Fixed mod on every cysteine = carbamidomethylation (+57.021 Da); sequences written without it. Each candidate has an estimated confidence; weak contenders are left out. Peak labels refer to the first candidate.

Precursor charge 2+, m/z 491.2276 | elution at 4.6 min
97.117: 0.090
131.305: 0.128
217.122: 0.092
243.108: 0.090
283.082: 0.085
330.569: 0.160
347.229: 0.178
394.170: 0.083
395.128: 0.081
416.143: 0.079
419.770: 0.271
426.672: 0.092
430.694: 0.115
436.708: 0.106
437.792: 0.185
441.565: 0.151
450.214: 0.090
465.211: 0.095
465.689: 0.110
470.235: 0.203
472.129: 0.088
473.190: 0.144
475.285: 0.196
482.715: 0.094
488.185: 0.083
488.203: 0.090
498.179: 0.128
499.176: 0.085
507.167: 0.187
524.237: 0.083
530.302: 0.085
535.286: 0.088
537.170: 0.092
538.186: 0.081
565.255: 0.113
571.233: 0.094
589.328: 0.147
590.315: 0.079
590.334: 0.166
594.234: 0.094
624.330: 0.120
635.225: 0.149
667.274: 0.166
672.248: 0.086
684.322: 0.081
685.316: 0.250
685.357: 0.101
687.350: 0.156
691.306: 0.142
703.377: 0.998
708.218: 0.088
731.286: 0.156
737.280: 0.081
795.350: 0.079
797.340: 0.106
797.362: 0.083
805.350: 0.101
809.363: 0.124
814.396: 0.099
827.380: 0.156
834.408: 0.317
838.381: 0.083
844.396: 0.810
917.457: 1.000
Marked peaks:
y3 347.229
y4 475.285
y5 589.328
y6 703.377
y7 834.408
b4 507.167
b5 635.225
y6-H2O 685.357
b6-NH3 731.286
precursor-NH3++ 482.715
int(NNQL) 470.235
Assignment: M(ox)MNNQLSK (high, 90%); or MM(ox)NNQLSK (very low, 5%)
Formula: C38H68N12O14S2; Explained intensity: 27%; Backbone bonds with an ion: 5 of 7; Observed mass: 980.441 Da; Order taken from the database: L6-K8

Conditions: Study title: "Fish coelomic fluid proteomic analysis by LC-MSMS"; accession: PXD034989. Protease used: trypsin. Mass spectrometer used: timsTOF Pro.